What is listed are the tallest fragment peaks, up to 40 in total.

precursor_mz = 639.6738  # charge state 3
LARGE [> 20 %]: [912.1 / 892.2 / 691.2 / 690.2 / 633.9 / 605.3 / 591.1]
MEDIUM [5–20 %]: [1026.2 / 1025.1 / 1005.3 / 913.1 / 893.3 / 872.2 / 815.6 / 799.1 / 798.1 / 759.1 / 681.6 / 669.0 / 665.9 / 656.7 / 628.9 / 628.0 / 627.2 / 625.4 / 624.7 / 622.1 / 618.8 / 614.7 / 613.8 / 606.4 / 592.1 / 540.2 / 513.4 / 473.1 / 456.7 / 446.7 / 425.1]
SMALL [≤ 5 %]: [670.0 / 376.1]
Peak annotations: 425.1 y3+ +HLR, 669.0 y5+ +ED, 798.1 y6+ +E, 912.1 y7+ +N, 456.7 y7++, 513.4 y8++ +I, 591.1 b3+ +[+229.1629]-TFL, 690.2 b4+ +V, 892.2 b5+ +W[+15.9949], 1005.3 b6+ +I, 624.7 b8++ +NE, 815.6 b11++ +EDH, 872.2 b12++ +L, 605.3 y9-H2O++, 592.1 b3+ 13C, 670.0 y5+ 13C, 691.2 b4+ 13C, 799.1 y6+ 13C, 893.3 b5+ 13C, 913.1 y7+ 13C
Peptide call: [+229.1629]-TFLVW[+15.9949]INEEDHLR
Certainty: 0.90
Elemental formula: C85[13C]4H134N21[15N]O25
Calculated monoisotopic mass: 1915.9995 Da
Mass error: +0.0 ppm
Bond coverage: 9 of 12
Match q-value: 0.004
Taxon: Mus musculus
Measured neutral mass: 1916.000 Da
Order not fixed by the main ion series: T1-L3, E9-D10

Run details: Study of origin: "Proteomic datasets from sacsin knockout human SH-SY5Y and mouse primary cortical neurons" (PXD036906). The sample material stems from Mus musculus. Enzymatic digestion was performed using trypsin. These are CID spectra. Expect fragment mass errors of up to 0.5 m/z.